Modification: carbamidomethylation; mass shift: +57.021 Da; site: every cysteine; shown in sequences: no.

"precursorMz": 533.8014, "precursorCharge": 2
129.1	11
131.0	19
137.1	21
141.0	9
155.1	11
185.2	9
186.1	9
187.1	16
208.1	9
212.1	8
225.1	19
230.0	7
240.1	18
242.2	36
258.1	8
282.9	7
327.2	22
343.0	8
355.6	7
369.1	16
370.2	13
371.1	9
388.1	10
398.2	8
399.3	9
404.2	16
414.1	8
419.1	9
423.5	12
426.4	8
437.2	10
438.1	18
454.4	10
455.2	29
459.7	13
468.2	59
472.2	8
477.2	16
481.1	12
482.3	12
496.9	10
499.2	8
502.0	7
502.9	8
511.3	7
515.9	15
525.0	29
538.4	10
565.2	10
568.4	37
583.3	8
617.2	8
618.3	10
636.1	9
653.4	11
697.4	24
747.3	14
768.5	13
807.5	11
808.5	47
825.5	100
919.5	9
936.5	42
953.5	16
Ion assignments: 155.1 y1+, 327.2 y3+, 455.2 y4+, 568.4 y5+, 697.4 y6+, 825.5 y7+, 953.5 y8+, 477.2 y8++, 242.2 b2+, 370.2 b3+, 499.2 b4+, 807.5 y7-H2O+, 808.5 y7-NH3+, 468.2 y8-H2O++, 225.1 b2-NH3+, 525.0 parent-H2O++
Top candidate: IQQELQTAK(+8.01)
Confidence: very strong
Formula: C39[13C]6H79N11[15N]2O16 | Mass error: -2.6 ppm | Intensity explained: 47% | From protein: Charged multivesicular body protein 4a (CHMP4A, Q9BY43) | Species: Homo sapiens | Neutral mass: 1065.588 Da

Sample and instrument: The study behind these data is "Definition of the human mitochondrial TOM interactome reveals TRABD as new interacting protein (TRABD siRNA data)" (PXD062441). Organism(s): Homo sapiens. Sample details: strain: HEK293 Flp-In T-REx; material: whole cell lysate; medium: SILAC DMEM high glucose with 10% dialyzed FBS; time: 72 h after siRNA transfection; silac mix: TRABD siRNA versus non-targeting siRNA. Peptides were generated by digestion with trypsin. MS2 spectra: HCD, acquired on Orbitrap Ascend. Fragment masses are of low resolution, good to about 0.5 m/z.